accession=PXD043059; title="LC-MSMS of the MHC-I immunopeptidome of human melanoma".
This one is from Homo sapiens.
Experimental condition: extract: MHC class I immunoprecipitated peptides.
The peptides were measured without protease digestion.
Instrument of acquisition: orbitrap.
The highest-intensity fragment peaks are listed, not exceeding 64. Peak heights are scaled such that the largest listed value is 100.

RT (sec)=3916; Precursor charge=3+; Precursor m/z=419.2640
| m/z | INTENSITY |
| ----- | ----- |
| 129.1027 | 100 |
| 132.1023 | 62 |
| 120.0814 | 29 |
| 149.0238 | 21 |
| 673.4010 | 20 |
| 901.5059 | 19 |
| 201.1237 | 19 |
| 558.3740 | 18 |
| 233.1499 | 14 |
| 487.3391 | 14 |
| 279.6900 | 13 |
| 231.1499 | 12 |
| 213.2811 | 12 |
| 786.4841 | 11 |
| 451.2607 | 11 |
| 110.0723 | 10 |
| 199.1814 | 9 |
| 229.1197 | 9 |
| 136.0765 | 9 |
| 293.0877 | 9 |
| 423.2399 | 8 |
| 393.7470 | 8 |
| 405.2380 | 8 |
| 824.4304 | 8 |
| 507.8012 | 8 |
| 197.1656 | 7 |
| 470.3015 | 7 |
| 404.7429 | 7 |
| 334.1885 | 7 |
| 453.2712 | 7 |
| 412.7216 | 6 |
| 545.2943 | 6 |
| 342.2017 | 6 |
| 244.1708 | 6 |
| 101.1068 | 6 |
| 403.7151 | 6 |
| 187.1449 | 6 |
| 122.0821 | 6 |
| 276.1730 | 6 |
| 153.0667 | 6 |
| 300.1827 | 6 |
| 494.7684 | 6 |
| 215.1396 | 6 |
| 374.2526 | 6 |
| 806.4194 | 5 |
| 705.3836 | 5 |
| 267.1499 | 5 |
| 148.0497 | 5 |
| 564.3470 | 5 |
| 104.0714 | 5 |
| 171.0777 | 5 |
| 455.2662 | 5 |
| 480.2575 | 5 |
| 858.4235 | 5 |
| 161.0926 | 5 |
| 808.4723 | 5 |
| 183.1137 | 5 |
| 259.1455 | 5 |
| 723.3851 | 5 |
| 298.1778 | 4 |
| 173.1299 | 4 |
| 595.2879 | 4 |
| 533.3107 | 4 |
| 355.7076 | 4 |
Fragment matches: y3 at 374.2526, y4 at 487.3391, y4^2 at 244.1708, y5 at 558.3740, y5^2 at 279.6900, y6 at 673.4010, y7 at 786.4841, y7^2 at 393.7470, y8 at 901.5059, y8^2 at 451.2607, y9^2 at 507.8012, y10^2 at 564.3470, b4 at 470.3015, y2-NH3 at 201.1237, b4-NH3 at 453.2712, a1 at 101.1068, int LLD at 342.2017
Rank 1: KLLDLDALRKA (prob. 99%)
Modifications: none | Bond coverage: 8 of 10 | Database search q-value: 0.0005 | Source protein: CAP-Gly domain-containing linker protein 1 (CLIP1, P30622) | Location: 772-782 | Precursor neutral mass: 1254.770 Da | Residues the ladder does not order: R9-A11